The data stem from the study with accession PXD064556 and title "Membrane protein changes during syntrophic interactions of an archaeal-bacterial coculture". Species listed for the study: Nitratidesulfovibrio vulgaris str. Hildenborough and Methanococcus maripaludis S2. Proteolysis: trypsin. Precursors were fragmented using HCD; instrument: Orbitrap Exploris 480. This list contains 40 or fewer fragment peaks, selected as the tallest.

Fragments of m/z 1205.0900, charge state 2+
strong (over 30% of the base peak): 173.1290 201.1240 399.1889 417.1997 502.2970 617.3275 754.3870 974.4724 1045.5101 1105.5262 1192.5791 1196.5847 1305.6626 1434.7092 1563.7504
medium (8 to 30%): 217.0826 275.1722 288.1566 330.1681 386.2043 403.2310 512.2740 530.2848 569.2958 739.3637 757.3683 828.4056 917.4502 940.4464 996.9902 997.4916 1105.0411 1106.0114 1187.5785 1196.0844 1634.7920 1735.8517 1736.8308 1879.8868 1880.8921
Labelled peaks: [(275.1722, "y(2) +QK"), (403.2310, "y(3) +Q"), (502.2970, "y(4) +V"), (617.3275, "y(5) +D"), (754.3870, "y(6) +H"), (917.4502, "y(7) +Y"), (974.4724, "y(8) +G"), (1045.5101, "y(9) +A"), (1192.5791, "y(10) +F"), (1305.6626, "y(11) +I"), (1434.7092, "y(12) +E"), (1563.7504, "y(13) +E"), (1634.7920, "y(14) +A"), (1879.8868, "y(17) +GST"), (940.4464, "y(17)++"), (996.9902, "y(18)++ +L"), (201.1240, "b(2) +TV"), (288.1566, "b(3) +S"), (417.1997, "b(4) +E"), (530.2848, "b(5) +L"), (386.2043, "y(3)-NH3"), (399.1889, "b(4)-H2O"), (512.2740, "b(5)-H2O"), (569.2958, "b(6)-H2O"), (757.3683, "b(8)-H2O"), (828.4056, "b(9)-H2O"), (173.1290, "a(2)"), (1196.0844, "parent-H2O++"), (217.0826, "internal SE"), (330.1681, "internal SEL"), (997.4916, "y(18)++ M+1"), (1196.5847, "parent-H2O++ M+1"), (1880.8921, "y(17) M+1")]
Top candidate: TVSELGSTAEEIFAGYHDVQQK
ID confidence: 99%
Not ruled out: none
Molecular formula: C105H161N27O38
Monoisotopic mass: 2408.1496 Da
Precursor mass error: +6.6 ppm
Explained intensity: 85%
Source protein: Glutamate synthase domain-containing protein (DVU_0671, Q72EA7)
Species: Nitratidesulfovibrio vulgaris
Neutral mass: 2408.165 Da
Order not fixed by the main ion series: T1-V2, G6-T8, Q21-K22